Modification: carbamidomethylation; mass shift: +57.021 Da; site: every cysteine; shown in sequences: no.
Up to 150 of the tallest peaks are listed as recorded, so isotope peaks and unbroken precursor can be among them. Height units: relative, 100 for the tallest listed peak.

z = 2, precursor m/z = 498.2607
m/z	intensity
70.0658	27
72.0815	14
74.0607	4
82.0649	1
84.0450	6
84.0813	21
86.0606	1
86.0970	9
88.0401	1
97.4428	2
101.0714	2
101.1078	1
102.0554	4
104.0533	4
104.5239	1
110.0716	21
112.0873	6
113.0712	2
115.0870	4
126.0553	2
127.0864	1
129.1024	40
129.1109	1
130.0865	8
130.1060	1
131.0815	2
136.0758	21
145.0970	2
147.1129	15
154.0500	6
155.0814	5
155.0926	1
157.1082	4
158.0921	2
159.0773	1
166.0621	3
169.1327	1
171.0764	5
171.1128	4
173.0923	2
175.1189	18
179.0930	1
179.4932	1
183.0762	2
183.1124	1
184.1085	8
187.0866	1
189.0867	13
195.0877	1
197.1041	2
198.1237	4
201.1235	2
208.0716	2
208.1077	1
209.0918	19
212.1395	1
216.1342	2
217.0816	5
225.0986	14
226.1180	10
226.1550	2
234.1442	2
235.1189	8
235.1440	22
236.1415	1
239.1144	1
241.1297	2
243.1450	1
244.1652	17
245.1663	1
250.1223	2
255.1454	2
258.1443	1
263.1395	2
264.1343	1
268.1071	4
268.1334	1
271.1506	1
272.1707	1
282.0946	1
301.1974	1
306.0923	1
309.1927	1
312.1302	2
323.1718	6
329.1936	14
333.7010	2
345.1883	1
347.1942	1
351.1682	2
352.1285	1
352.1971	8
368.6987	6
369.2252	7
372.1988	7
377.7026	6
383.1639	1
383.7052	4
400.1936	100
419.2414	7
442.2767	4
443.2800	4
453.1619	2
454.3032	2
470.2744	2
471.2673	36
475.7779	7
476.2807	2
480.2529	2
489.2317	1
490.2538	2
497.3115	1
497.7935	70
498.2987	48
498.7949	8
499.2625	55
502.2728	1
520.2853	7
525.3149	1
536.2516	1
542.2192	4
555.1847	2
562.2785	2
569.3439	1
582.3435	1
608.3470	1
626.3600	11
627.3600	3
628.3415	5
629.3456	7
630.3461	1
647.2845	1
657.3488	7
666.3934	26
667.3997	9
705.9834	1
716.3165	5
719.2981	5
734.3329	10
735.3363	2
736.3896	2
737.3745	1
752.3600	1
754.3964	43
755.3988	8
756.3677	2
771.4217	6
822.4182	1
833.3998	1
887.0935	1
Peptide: SHSTEPLPK
ID confidence: probable, 95%
Other possibilities: none
Calculated mass: 994.5084 Da
Backbone bonds with an ion: 5 of 8
Source protein: Neuronal tyrosine-phosphorylated phosphoinositide-3-kinase adapter 2 (Nyap2, Q8BM65)
Order not fixed by the main ion series: S1-H2, T4-E5, P6-L7
Fragment matches:
- y7-NH3, 754.40
- y1-H2O, 129.10
- immonium P, 70.07
- immonium K-NH3, 84.08
- immonium H, 110.07
- y2, 244.17
- y1, 147.11
- b2, 225.10
- immonium L/I, 86.10
- y1-NH3, 130.09
- y7-NH3 13C, 755.40
- y7, 771.42
- y7-NH3²⁺, 377.70
- immonium E-H2O, 84.05
- immonium T, 74.06
- immonium E, 102.06
- b5, 542.22
- y4, 454.30
- b3, 312.13
- a2, 197.10
- y2-H2O, 226.16
- y2 13C, 245.17
- b7, 752.36
- immonium K, 101.11
- y1-H2O 13C, 130.11

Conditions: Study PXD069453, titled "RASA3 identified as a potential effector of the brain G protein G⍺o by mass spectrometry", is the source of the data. Origin (species): Mus musculus. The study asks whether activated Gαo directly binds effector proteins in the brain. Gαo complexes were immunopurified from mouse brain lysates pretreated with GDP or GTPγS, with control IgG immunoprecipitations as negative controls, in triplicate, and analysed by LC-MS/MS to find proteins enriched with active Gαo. Experimental condition: material: whole brain lysate immunoprecipitate; treatment: anti-Gαo IP, GDP; dose: 100 µM nucleotide; extract: gel plug in-gel tryptic digest. enzyme=trypsin. Acquisition details: instrument Q Exactive Plus, fragmentation HCD.